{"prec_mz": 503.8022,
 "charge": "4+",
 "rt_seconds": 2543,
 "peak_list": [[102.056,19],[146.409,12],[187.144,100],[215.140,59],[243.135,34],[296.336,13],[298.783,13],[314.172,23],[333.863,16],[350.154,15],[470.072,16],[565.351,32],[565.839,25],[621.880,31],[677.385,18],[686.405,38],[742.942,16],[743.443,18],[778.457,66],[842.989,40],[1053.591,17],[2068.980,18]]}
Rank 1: TLLEALEITERLAKIGNK 0.90
Mods: none
Calculated monoisotopic mass: 2011.1677 Da
Mass error: +5.9 ppm
Intensity explained: 72%
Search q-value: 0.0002
Precursor neutral mass: 2011.180 Da
Residues the ladder does not order: T1-L2, I8-K18
Peak labels: 187.14 a2 | 778.46 y14(2+) | 215.14 b2 | 842.99 y15(2+) | 686.41 y12(2+) | 243.14 internal LE | 621.88 y11(2+) | 314.17 internal LEA | 102.06 imm(E) | 677.39 y12-H2O(2+) | 743.44 y13(2+)+i | 742.94 y13(2+)

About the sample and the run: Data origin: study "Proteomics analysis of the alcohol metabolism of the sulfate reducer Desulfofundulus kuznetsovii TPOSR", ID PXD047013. Sample source (organism): Desulfofundulus sp. TPOSR. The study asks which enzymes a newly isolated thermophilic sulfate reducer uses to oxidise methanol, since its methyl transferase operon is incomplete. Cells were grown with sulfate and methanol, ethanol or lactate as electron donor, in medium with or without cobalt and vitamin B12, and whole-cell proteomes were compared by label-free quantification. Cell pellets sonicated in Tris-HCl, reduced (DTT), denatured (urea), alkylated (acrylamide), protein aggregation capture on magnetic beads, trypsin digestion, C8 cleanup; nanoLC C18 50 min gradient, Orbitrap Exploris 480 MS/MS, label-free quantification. Recorded for this sample: strain: TPOSR (DSM 110707); genome: GCF_011393055.1; material: cells; treatment: lactate (20 mM) as electron donor; time: mid-exponential phase. The protease here was trypsin. The mass spectrometer used was Orbitrap Exploris 480, with HCD as the fragmentation method.